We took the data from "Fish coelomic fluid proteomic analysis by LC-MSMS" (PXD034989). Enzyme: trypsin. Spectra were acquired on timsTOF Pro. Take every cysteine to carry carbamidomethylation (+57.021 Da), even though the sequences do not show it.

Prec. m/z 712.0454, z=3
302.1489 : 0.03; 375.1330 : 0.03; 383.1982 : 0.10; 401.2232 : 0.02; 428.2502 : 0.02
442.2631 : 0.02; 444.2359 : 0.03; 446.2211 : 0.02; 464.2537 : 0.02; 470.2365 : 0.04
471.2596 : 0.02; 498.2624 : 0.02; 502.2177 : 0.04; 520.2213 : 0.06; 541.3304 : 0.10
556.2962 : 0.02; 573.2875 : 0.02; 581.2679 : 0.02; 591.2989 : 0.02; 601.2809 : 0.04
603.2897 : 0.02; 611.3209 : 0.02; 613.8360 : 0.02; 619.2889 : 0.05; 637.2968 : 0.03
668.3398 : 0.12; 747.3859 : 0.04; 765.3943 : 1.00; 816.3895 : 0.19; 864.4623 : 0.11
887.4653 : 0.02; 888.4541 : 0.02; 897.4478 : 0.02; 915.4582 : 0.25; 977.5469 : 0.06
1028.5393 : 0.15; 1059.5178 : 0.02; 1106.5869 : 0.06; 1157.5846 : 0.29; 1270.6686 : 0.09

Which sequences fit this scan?
KAELVCDVIELVPGFMSVK [0.99]

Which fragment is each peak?
302.1489 int PGF, 375.1330 int VCD, 383.1982 y7++, 442.2631 b4, 464.2537 y4, 520.2213 int PGFMS, 541.3304 b5, 611.3209 y5, 619.2889 int PGFMSV, 668.3398 y6, 747.3859 y7-H2O, 765.3943 y7, 816.3895 b7, 864.4623 y8, 887.4653 a8, 897.4478 b8-H2O, 915.4582 b8, 977.5469 y9, 1028.5393 b9, 1106.5869 y10, 1157.5846 b10, 1270.6686 b11